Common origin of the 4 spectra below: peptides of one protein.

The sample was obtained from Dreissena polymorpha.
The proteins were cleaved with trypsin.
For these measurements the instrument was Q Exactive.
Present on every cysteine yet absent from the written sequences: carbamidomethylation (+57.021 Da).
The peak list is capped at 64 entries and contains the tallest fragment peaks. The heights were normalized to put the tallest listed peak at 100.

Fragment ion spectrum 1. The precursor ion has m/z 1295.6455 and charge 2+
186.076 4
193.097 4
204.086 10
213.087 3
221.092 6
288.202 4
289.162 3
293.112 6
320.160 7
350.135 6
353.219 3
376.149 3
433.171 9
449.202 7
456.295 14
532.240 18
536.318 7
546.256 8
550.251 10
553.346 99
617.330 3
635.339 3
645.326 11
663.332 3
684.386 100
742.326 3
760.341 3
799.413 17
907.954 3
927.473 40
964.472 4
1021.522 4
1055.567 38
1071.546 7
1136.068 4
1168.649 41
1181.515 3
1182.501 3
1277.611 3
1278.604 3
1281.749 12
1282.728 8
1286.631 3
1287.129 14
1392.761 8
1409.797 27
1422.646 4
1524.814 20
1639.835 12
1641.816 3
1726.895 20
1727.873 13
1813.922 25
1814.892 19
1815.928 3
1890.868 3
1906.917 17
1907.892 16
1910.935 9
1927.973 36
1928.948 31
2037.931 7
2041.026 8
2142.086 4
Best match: VGYETINSSDDQILKQDMPPALR
Chance of being right: 0.99
Annotation: 684.386 is y(6) | 553.346 is y(5) | 1168.649 is y(10) | 927.473 is y(8) | 1055.567 is y(9) | 1927.973 is y(17) | 1409.797 is y(12) | 1813.922 is y(16) | 1524.814 is y(13) | 1726.895 is y(15) | 532.240 is b(5)-H2O | 1906.917 is b(17) | 799.413 is y(7) | 1287.129 is precursor-NH3²⁺ | 456.295 is y(4) | 1281.749 is y(11) | 1639.835 is y(14) | 645.326 is b(6)-H2O | 550.251 is b(5) | 1910.935 is y(17)-NH3 | 1392.761 is y(12)-NH3 | 2041.026 is y(18) | 536.318 is y(5)-NH3 | 449.202 is b(4) | 1071.546 is y(19)²⁺ | 320.160 is b(3) | 2037.931 is b(18) | 293.112 is int(YE) | 350.135 is int(GYE) | 221.092 is int(GY) | 288.202 is y(2) | 1136.068 is y(20)²⁺ | 1422.646 is b(13) | 193.097 is int(GY-CO) | 2142.086 is y(19) | 964.472 is y(17)²⁺ | 1181.515 is b(11) | 663.332 is b(6) | 760.341 is b(7)-NH3 | 1286.631 is precursor-H2O²⁺ | 635.339 is a(6)

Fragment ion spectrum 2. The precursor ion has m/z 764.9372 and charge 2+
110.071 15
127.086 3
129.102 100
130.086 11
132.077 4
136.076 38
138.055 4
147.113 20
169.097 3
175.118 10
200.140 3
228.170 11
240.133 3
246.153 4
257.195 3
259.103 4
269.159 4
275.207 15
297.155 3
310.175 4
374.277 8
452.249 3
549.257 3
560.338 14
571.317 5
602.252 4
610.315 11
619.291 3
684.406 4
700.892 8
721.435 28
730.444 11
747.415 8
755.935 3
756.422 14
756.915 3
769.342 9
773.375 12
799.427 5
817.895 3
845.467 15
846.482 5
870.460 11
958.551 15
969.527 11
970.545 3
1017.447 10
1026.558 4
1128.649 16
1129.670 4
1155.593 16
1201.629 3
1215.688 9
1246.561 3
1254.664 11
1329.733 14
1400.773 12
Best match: KANSGLIDAVGEVKK
Chance of being right: 0.99
Annotation: 129.102 is y(1)-H2O | 147.113 is y(1) | 1128.649 is y(11) | 1155.593 is b(12) | 275.207 is y(2) | 958.551 is y(9) | 845.467 is y(8) | 560.338 is y(5) | 1329.733 is y(13) | 756.422 is precursor-NH3²⁺ | 1400.773 is y(14) | 969.527 is b(10) | 228.170 is int(VK) | 730.444 is y(7) | 1254.664 is b(13) | 870.460 is b(9) | 130.086 is y(1)-NH3 | 1215.688 is y(12) | 700.892 is y(14)²⁺ | 374.277 is y(3) | 571.317 is b(6) | 799.427 is b(8) | 1026.558 is b(11) | 259.103 is int(NSG) | 684.406 is b(7) | 297.155 is b(3)-NH3 | 755.935 is precursor-H2O²⁺ | 257.195 is y(2)-H2O | 200.140 is b(2)

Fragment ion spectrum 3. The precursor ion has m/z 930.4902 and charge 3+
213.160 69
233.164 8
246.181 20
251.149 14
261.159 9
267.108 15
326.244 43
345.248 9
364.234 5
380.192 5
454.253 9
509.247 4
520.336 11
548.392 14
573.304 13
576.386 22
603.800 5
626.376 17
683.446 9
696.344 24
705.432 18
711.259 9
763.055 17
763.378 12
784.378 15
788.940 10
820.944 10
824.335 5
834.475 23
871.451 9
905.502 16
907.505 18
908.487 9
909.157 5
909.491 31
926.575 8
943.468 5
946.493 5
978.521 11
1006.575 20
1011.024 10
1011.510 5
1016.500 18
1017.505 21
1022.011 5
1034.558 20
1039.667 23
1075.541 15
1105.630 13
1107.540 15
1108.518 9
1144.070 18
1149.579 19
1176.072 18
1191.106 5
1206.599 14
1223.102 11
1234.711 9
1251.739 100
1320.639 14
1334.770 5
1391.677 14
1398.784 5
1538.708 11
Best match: LVILHEEAEDGNAM[Oxidation]PDLSRPIQVVK
Chance of being right: 0.99
Annotation: 1251.739 is y(11) | 213.160 is b(2) | 326.244 is b(3) | 696.344 is b(13)²⁺ | 1039.667 is y(9) | 834.475 is b(7) | 576.386 is b(5) | 246.181 is y(2) | 1034.558 is b(9) | 1149.579 is b(10) | 1144.070 is y(21)-CH4SO²⁺ | 1176.072 is y(21)²⁺ | 705.432 is b(6) | 626.376 is y(11)²⁺ | 905.502 is b(8) | 1107.540 is y(20)²⁺ | 267.108 is int(HE) | 1075.541 is y(20)-CH4SO²⁺ | 548.392 is a(5) | 1206.599 is b(11) | 251.149 is int(LH) | 1320.639 is b(12) | 1391.677 is b(13) | 1223.102 is b(22)²⁺ | 520.336 is y(9)²⁺ | 1538.708 is b(14) | 788.940 is y(15)-CH4SO²⁺ | 820.944 is y(15)²⁺ | 1234.711 is y(11)-NH3 | 345.248 is y(3) | 683.446 is y(6) | 926.575 is y(8) | 380.192 is int(LHE) | 1398.784 is y(12) | 364.234 is int(ILH) | 909.157 is precursor-CH4SO³⁺ | 603.800 is b(11)²⁺

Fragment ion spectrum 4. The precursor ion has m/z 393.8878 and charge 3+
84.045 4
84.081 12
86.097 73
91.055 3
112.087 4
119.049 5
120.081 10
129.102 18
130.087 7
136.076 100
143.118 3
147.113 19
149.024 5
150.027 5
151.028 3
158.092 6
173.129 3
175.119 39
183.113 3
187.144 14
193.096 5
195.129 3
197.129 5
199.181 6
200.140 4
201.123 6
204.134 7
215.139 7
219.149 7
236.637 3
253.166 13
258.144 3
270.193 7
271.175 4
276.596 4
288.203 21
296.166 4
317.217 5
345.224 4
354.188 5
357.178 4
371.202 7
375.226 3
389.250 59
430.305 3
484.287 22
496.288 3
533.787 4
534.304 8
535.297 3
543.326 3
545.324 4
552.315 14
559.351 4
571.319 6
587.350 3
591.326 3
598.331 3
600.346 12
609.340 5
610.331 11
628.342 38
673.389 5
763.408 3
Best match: IRVDSGYTIR
Chance of being right: 0.99
Annotation: 136.076 is imm(Y) | 86.097 is imm(L/I) | 389.250 is y(3) | 175.119 is y(1) | 628.342 is b(6) | 484.287 is b(4) | 288.203 is y(2) | 552.315 is y(4) | 187.144 is int(TI-CO) | 253.166 is b(2)-NH3 | 600.346 is a(6) | 610.331 is b(6)-H2O | 534.304 is y(4)-H2O | 215.139 is int(TI) | 270.193 is b(2) | 371.202 is int(RVD) | 158.092 is y(1)-NH3 | 571.319 is b(5) | 609.340 is y(5) | 197.129 is int(TI-H2O) | 271.175 is y(2)-NH3 | 533.787 is y(9)²⁺ | 296.166 is y(5)-H2O²⁺ | 112.087 is imm(R-NH3) | 591.326 is y(5)-H2O | 543.326 is a(5) | 195.129 is y(3)²⁺

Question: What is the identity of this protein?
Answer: Vinculin (DPMN_012852, A0A9D4N7T8).

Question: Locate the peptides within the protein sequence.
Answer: LVILHEEAEDGNAMPDLSRPIQVVK (4-28), VGYETINSSDDQILKQDMPPALR (37-59), KANSGLIDAVGEVKK (693-707), IRVDSGYTIR (991-1000).

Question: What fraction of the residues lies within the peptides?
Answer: The coverage comes to 73 of 1009 residues, or 7%.